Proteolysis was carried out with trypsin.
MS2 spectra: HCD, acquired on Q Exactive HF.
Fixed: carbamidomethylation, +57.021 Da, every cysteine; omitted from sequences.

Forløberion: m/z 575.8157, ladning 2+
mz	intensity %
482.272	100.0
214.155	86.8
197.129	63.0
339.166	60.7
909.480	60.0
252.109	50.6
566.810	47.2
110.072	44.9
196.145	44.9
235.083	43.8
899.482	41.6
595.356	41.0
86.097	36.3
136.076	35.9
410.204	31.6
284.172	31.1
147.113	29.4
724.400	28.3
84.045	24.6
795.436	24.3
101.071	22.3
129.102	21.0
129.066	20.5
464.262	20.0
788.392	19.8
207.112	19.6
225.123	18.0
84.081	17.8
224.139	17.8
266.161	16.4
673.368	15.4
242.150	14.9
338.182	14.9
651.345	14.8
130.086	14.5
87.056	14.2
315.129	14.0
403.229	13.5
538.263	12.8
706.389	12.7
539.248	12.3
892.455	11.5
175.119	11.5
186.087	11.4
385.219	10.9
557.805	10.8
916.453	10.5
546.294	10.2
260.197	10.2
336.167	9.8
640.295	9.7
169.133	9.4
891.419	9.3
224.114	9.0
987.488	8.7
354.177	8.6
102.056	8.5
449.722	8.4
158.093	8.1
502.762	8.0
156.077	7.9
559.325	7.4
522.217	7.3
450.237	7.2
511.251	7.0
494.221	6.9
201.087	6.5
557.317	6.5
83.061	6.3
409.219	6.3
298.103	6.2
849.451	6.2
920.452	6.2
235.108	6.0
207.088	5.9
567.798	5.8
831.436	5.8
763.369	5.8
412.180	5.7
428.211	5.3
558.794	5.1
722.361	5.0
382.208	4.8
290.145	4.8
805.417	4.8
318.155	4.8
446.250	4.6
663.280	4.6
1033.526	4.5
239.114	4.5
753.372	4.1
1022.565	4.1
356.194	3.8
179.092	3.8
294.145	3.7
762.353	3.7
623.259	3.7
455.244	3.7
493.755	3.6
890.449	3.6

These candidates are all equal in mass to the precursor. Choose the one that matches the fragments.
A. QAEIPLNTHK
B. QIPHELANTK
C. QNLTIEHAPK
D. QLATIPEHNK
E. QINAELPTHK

The answer is E. Matched b and y ions: 5 for A, 7 for B, 5 for C, 6 for D and 13 for E.

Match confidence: high
Assigned peaks:
y4	482.272
a2	214.155
b3-NH3	339.166
y8	909.480
prec-H2O++	566.810
immonium H	110.072
y5	595.356
immonium L/I	86.097
b4-NH3	410.204
y2	284.172
y1	147.113
y6	724.400
immonium E-H2O	84.045
y7	795.436
a1	101.071
y1-H2O	129.102
y4-H2O	464.262
b2-NH3	225.123
immonium K-NH3	84.081
b2-H2O	224.139
y2-H2O	266.161
b2	242.150
b3-H2O	338.182
b6-H2O	651.345
y1-NH3	130.086
immonium N	87.056
NAE internal	315.129
b5-H2O	538.263
y6-H2O	706.389
b5-NH3	539.248
y8-NH3	892.455
NA internal	186.087
y3	385.219
PTH internal	336.167
b9-NH3	987.488
immonium E	102.056
NA-CO internal	158.093
b9++	502.762
AE internal	201.087
b4-H2O	409.219
b8-H2O	849.451
PTH-H2O internal	318.155
TH internal	239.114
y9	1022.565
b3	356.194
y8++	455.244
b9-H2O++	493.755